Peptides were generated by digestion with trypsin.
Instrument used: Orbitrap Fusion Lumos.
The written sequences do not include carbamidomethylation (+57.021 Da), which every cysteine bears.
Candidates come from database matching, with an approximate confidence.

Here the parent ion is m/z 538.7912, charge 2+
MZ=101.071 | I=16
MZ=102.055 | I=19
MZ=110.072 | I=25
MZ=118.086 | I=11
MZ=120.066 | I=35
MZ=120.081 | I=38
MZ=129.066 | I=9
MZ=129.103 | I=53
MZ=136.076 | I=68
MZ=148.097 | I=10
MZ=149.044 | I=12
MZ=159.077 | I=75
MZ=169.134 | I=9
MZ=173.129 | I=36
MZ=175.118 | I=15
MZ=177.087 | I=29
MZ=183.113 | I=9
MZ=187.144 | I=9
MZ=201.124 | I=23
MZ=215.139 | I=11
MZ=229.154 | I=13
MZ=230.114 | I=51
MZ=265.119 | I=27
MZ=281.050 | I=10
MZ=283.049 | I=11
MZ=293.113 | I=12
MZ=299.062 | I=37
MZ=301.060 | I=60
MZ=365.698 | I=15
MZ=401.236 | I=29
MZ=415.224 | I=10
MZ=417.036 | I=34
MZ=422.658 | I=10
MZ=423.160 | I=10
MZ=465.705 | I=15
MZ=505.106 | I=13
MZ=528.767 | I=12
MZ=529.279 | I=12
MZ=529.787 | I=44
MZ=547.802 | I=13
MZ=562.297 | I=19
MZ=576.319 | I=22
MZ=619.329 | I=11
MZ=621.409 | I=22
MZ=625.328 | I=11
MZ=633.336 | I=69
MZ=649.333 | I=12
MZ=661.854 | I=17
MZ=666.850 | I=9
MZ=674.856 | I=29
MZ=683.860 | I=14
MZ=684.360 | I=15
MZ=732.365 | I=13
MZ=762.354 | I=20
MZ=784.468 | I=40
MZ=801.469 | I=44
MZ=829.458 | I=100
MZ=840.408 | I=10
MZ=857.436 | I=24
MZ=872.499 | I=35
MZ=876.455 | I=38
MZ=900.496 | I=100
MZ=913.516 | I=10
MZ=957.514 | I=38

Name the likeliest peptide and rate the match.
YELRAPVAGT
Assignment confidence: 99%

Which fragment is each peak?
120.066 is y1, 177.087 is y2, 784.468 is y8, 913.516 is y9, 293.113 is b2, 562.297 is b4, 633.336 is b5, 365.698 is b6++, 829.458 is b7, 900.496 is b8, 957.514 is b9, 102.055 is y1-H2O, 159.077 is y2-H2O, 230.114 is y3-H2O, 265.119 is a2, 872.499 is a8, 529.787 is prec-H2O++, 101.071 is int(AG-CO), 129.066 is int(AG), 136.076 is imm(Y)

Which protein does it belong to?
Phosphatidylethanolamine-binding protein 1 (PEBP1, P30086), residues 158 to 167.

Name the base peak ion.
m/z 829.458 is labelled b7, which refers to the first 7 residues (YELRAPV), charge 1+.

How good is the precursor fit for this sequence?
m/z calculated: 538.7904. Resulting error: +1.5 ppm.

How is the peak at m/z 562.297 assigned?
The peak at m/z 562.297 is b4: the first 4 residues (YELR), charge 1+.